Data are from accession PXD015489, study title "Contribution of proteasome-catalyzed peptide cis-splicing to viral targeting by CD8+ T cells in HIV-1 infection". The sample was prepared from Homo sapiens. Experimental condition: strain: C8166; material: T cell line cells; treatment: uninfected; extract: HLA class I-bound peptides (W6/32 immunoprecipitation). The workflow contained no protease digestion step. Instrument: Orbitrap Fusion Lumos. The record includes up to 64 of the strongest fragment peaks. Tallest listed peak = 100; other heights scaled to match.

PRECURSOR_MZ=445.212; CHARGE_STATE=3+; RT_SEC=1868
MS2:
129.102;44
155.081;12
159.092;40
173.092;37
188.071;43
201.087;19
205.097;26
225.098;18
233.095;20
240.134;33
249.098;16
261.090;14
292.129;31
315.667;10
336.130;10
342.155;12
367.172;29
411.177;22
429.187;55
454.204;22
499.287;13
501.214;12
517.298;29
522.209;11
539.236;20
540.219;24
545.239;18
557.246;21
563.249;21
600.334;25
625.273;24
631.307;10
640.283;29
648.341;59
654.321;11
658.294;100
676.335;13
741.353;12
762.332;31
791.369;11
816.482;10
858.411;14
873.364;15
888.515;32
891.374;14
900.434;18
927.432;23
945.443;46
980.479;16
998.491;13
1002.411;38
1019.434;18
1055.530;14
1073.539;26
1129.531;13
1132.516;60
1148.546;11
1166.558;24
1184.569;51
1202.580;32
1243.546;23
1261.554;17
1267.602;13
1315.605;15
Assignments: 658.294 is y5, 648.341 is a6, 429.187 is y3, 1184.569 is y10-H2O, 945.443 is y8, 159.092 is imm. W, 1202.580 is y10, 292.129 is y2, 640.283 is y5-H2O, 367.172 is internal-TQH, 1073.539 is y9, 205.097 is y1, 540.219 is y4-NH3, 927.432 is y8-H2O, 411.177 is y3-H2O, 454.204 is internal-TQHS, 557.246 is y4, 563.249 is b5, 233.095 is a2, 539.236 is y4-H2O, 545.239 is b5-H2O, 225.098 is internal-HS, 261.090 is b2, 858.411 is y7, 1055.530 is y9-H2O, 676.335 is b6, 1129.531 is b10
Sequences that fit:
  MEKSSLTQHSW (high, 99%)
Modified residues: none
Chemical formula: C57H88N16O19S
Bond coverage: 10 of 10
From protein: Telomeric repeat-binding factor 2-interacting protein 1 (TERF2IP, Q9NYB0)
Protein's organism: Homo sapiens
Order not fixed by the main ion series: none
Probable second peptide in the scan: AEIQEHGPEHW/3 at m/z 444.87, with 201.087 is b2, 342.155 is y2, 625.273 is y5, 762.332 is y6, 891.374 is y7, 1019.434 is y8, 1132.516 is y9, 1261.554 is y10